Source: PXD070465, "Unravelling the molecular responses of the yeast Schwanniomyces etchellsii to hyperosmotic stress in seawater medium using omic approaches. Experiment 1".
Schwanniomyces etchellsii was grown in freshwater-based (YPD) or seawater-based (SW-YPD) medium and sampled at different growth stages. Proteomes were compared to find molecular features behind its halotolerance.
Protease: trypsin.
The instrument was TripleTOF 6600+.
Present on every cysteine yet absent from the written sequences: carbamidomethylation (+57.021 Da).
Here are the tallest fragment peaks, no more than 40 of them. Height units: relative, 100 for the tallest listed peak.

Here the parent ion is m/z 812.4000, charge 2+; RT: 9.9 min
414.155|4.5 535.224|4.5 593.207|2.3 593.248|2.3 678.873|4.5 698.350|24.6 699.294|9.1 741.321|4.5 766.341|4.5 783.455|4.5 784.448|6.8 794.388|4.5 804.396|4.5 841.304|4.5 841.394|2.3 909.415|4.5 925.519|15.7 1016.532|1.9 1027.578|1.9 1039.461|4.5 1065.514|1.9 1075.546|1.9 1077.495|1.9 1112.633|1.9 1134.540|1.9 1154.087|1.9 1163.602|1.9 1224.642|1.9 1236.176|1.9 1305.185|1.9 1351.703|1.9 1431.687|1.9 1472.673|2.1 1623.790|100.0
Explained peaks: 698.35 y7-NH3 | 699.29 b7 | 909.42 b9 | 925.52 y9 | 1163.60 y11 | 1351.70 y13 | 1431.69 b15-H2O
Leading candidate: NGTMGTHPLEPAATAR (0.90)
Mods: none; Formula: C67H110N22O23S; Calculated mass: 1622.7835 Da; Precursor mass error: +1.2 ppm; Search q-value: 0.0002; Measured neutral mass: 1622.785 Da; Order not fixed by the main ion series: N1-T3, M4-G5, T6-H7, P8-L9, E10-R16